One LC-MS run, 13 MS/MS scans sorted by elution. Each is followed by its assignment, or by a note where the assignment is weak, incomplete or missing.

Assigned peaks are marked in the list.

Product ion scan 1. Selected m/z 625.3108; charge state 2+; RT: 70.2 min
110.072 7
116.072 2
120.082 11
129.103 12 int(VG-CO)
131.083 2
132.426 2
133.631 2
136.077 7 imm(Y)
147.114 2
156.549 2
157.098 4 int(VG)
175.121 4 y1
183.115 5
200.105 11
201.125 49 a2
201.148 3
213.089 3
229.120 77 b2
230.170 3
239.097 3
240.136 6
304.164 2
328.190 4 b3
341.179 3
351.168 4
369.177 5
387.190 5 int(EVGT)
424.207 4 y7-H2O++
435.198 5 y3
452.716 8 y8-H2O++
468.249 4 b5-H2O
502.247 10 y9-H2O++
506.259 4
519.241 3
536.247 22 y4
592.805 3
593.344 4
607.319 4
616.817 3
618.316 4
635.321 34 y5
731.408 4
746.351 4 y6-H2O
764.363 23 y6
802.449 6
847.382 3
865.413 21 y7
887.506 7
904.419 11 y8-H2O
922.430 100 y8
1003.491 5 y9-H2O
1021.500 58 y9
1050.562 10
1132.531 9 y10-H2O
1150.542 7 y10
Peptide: VEVGTEVTD[-18.0106]YR (confidence 0.85)
Calculated mass: 1248.5986 Da
Source protein: Acetyl-CoA carboxylase 1 (ACACA, Q13085)
Protein positions: 1410-1420
Residues the ladder does not order: D9-Y10

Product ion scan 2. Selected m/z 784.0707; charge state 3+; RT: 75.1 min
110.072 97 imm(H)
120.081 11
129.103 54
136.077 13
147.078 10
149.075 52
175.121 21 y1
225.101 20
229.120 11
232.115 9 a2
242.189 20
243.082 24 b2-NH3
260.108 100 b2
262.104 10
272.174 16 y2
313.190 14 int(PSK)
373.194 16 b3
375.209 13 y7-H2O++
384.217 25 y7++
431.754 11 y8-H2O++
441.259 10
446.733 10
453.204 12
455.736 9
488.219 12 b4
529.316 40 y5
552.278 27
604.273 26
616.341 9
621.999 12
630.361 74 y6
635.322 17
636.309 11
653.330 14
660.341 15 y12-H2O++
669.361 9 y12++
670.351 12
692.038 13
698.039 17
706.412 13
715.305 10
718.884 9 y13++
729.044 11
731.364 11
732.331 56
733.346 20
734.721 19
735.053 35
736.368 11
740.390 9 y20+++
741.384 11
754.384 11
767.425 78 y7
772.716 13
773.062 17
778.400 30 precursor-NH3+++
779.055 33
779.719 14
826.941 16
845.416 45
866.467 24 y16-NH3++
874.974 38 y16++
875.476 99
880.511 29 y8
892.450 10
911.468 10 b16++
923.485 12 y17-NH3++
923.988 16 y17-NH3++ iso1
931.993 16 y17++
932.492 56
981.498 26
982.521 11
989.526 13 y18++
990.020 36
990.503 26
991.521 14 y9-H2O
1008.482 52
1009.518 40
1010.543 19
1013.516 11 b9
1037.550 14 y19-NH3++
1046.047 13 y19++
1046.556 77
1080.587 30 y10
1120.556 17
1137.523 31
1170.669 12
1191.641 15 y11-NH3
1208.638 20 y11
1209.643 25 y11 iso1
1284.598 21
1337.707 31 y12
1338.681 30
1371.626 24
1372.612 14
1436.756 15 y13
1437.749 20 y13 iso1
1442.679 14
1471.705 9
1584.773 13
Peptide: MQLDNPSKVQ[+0.9840]QAELHTGSLPR (confidence 0.55); else MQLDNPSKVQQ[+0.9840]AELHTGSLPR (confidence 0.45)
The site of the modification is ambiguous.
Source protein: Acetyl-CoA carboxylase 1 (ACACA, Q13085)
Protein positions: 818-838

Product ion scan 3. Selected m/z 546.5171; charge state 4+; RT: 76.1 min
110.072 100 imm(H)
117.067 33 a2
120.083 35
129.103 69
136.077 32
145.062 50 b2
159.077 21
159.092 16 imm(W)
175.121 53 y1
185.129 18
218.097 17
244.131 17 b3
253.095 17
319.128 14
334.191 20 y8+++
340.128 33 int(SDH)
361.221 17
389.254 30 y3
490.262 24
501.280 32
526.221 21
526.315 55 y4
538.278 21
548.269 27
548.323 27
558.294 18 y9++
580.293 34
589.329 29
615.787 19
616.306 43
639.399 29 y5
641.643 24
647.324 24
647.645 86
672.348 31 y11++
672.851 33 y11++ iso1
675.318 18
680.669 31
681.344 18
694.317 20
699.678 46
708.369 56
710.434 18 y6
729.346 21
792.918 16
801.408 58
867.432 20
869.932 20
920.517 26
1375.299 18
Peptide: SGVSDHWALDDH[+15.9949]HALHLTR (confidence 0.35); else SGVSDHWALDDHH[+15.9949]ALHLTR (confidence 0.35)
The site of the modification is ambiguous.

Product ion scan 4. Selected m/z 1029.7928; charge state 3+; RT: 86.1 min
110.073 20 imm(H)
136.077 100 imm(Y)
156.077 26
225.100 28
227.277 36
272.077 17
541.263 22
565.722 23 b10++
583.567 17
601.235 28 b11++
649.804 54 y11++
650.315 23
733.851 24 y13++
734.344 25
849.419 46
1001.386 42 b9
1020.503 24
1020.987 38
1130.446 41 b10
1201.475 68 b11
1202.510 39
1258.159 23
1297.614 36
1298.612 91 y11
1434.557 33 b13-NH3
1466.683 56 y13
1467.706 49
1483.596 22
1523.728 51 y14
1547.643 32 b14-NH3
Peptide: NSMHVDMADEAYSIGPAPSQ[+0.9840]QSYLSMEK (confidence 0.30); else NSMHVDMADEAYSIGPAPSQQ[+0.9840]SYLSMEK (confidence 0.25)
The site of the modification is ambiguous.

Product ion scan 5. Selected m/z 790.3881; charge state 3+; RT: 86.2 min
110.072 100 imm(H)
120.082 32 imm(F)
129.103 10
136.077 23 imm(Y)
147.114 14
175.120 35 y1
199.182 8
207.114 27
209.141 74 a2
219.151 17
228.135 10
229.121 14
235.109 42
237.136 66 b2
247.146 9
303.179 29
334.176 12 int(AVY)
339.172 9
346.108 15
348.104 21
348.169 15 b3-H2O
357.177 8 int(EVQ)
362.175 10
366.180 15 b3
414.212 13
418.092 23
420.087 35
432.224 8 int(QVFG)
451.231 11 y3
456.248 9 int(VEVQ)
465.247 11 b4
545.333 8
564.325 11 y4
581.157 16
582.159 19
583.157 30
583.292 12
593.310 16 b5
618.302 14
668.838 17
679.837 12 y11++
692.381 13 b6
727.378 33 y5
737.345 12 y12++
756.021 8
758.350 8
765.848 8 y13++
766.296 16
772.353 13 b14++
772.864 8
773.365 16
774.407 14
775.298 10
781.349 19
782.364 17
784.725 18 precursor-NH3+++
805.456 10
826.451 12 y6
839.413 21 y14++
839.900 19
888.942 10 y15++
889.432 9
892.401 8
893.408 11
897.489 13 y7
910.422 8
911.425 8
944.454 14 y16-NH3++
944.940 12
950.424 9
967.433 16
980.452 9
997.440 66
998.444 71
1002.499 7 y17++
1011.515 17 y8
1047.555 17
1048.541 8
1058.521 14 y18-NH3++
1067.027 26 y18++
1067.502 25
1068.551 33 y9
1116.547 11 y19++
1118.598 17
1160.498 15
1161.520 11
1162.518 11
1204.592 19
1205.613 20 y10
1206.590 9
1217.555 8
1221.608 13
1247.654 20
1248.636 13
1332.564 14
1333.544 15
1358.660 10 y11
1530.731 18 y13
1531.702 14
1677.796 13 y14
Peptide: HVEVQVFGDH[+15.9949]HGNAVYLFER (confidence 0.40); else HVEVQVFGDHH[+15.9949]GNAVYLFER (confidence 0.35)
The site of the modification is ambiguous.

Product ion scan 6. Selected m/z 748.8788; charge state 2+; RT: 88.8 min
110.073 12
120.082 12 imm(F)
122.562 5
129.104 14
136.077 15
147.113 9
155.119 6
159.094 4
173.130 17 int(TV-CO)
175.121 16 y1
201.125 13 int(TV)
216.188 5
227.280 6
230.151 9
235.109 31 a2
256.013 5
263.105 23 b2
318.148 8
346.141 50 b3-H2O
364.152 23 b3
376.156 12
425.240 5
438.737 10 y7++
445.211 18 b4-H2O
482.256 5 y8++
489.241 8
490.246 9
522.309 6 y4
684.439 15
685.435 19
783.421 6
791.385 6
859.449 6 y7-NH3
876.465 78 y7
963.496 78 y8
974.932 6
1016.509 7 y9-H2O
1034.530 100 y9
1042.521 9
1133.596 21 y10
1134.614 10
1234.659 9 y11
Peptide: DFTVASPAE[+57.0215]FVTR (confidence 0.70)

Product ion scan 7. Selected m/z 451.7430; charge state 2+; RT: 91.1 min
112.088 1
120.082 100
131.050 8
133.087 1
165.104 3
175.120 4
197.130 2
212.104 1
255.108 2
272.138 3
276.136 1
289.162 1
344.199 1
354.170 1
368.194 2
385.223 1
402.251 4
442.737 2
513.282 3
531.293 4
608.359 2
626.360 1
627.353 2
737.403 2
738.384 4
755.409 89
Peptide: not identified

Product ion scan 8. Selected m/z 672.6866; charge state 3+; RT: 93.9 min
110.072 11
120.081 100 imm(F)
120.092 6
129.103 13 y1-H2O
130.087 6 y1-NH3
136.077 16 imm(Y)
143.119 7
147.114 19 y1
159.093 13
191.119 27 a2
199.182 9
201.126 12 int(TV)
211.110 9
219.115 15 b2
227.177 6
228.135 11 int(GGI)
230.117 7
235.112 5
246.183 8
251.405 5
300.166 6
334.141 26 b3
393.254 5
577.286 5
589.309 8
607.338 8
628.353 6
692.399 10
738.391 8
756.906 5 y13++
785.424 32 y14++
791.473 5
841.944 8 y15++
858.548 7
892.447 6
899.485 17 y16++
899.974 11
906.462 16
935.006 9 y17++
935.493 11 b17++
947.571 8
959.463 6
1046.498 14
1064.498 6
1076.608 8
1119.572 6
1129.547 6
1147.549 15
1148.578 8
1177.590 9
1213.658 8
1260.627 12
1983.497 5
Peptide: FADIGNTVKKQ[+0.9840]YEGGIFK (confidence 0.45); else FADIGN[+0.9840]TVKKQYEGGIFK (confidence 0.35)
The site of the modification is ambiguous.

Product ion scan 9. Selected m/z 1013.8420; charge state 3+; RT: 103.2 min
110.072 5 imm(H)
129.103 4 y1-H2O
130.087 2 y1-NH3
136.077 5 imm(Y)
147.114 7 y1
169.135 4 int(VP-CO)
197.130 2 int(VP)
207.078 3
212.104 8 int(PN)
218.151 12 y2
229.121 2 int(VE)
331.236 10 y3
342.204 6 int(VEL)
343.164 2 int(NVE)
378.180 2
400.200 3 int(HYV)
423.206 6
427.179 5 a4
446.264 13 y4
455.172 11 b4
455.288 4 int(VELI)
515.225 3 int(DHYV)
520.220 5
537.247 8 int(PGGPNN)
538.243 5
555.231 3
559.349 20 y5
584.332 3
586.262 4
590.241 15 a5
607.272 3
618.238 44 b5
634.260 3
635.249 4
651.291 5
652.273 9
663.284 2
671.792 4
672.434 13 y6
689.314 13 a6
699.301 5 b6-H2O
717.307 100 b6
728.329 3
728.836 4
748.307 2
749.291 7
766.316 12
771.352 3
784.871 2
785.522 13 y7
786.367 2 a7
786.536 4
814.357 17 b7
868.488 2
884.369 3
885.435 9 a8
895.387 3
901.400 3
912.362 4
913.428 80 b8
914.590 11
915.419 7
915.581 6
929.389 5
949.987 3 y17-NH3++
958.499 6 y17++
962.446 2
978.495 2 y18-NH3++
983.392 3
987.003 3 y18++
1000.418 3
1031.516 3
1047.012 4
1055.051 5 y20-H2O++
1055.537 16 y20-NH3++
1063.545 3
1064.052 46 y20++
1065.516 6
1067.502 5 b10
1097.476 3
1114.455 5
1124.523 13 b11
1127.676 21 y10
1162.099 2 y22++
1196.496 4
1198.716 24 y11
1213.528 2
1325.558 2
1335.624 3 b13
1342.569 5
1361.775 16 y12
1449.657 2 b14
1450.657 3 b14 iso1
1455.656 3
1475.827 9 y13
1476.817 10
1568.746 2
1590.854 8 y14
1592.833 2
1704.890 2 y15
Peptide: MADHYVPVPGGPNNN[+0.9840]NYANVELILDIAK (confidence 0.45); else MADHYVPVPGGPNNNN[+0.9840]YANVELILDIAK (confidence 0.40); else MADHYVPVPGGPNN[+0.9840]NNYANVELILDIAK (confidence 0.10)
The site of the modification is ambiguous.
Source protein: Acetyl-CoA carboxylase 1 (ACACA, Q13085)
Protein positions: 171-198

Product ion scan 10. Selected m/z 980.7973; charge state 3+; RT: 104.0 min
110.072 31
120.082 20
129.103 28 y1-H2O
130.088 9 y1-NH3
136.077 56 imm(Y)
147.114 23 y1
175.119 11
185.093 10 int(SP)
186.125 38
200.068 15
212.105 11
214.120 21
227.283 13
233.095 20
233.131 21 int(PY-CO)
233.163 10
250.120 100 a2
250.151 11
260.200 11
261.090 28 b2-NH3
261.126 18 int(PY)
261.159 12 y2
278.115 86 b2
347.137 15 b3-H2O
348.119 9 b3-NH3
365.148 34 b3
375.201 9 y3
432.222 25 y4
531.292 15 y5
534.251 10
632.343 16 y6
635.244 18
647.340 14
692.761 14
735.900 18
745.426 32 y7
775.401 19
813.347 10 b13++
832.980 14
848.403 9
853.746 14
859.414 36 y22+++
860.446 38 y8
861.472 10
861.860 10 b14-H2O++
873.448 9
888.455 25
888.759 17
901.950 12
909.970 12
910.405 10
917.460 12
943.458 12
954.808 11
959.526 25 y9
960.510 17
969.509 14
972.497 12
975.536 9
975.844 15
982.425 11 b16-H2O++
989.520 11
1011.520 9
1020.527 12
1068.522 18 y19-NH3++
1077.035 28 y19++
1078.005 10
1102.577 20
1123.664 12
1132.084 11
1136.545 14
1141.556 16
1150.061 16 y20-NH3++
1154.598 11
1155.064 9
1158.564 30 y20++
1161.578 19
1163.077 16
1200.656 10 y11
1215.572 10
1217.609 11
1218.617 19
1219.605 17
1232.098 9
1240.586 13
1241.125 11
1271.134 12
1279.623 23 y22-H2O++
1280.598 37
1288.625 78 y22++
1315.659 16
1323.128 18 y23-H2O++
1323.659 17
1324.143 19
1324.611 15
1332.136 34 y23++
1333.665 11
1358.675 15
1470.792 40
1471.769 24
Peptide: NYSPYYNTIDDLKDQIVDLTVGNNK with a potassium ion in place of a proton (+37.956 Da) (unlocalised) (confidence 0.90)
Source protein: Keratin, type I cytoskeletal 9 (KRT9, P35527)
Protein positions: 200-224

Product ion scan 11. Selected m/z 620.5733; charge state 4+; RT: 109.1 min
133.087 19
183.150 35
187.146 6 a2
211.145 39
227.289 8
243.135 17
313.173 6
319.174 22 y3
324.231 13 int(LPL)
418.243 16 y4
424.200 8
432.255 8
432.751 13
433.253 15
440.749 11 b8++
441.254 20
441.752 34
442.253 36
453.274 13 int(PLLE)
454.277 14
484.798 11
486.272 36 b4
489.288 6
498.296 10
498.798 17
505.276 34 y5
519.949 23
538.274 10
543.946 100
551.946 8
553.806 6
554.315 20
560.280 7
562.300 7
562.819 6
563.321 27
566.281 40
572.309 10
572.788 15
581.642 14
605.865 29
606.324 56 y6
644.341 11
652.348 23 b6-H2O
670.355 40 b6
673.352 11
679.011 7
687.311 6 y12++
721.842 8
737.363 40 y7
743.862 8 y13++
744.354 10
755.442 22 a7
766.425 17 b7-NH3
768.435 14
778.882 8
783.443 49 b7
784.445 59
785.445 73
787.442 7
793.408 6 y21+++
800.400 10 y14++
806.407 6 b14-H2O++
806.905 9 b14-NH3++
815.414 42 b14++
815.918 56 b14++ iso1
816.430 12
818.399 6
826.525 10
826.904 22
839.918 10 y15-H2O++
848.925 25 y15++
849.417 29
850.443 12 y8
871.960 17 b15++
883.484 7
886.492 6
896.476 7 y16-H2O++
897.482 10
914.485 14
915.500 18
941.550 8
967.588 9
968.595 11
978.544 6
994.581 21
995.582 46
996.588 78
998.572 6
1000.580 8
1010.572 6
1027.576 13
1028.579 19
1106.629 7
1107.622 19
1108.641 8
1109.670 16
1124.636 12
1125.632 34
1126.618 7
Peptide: TLRDPSLPLLELQDIMTSVSGR + a potassium ion in place of a proton (+37.956 Da) (site open) (confidence 0.90)
Source protein: Acetyl-CoA carboxylase 1 (ACACA, Q13085)
Protein positions: 888-909

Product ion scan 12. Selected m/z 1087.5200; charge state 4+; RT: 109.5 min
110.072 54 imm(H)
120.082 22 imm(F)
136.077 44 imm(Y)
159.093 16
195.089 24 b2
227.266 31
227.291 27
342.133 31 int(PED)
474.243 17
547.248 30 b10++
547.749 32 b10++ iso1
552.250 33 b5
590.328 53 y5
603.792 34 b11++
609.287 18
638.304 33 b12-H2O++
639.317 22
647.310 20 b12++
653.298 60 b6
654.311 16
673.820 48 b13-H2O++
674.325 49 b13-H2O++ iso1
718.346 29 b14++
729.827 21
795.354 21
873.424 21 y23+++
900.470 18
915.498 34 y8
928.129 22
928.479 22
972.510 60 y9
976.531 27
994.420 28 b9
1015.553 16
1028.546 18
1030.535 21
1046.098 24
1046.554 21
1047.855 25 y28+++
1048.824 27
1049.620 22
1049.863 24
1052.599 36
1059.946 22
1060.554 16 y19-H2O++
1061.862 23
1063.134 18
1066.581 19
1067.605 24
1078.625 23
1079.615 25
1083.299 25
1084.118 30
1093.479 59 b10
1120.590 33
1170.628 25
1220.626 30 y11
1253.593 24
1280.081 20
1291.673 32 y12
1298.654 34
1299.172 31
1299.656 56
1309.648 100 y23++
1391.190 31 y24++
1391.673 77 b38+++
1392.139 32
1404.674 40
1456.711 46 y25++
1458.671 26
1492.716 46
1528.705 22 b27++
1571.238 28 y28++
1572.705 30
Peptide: HGEEVTPEDVLSAAMYPDVFAHFKDFTATFGPLDSLNTR, carrying a sodium ion in place of a proton (+21.982 Da) at an undetermined site (confidence 0.40)

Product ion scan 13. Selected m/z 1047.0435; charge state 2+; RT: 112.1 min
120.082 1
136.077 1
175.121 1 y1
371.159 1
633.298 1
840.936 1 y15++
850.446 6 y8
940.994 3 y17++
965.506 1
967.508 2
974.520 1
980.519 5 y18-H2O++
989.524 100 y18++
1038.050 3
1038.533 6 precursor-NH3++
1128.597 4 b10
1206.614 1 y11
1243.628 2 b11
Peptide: DPSLPLLELQDIMTSVSGR, carrying a sodium ion in place of a proton (+21.982 Da) at an undetermined site (confidence 0.40)

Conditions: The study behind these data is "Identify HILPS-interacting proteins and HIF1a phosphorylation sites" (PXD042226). The sample material stems from Homo sapiens. The protease here was trypsin. Acquisition details: instrument Q Exactive, fragmentation HCD.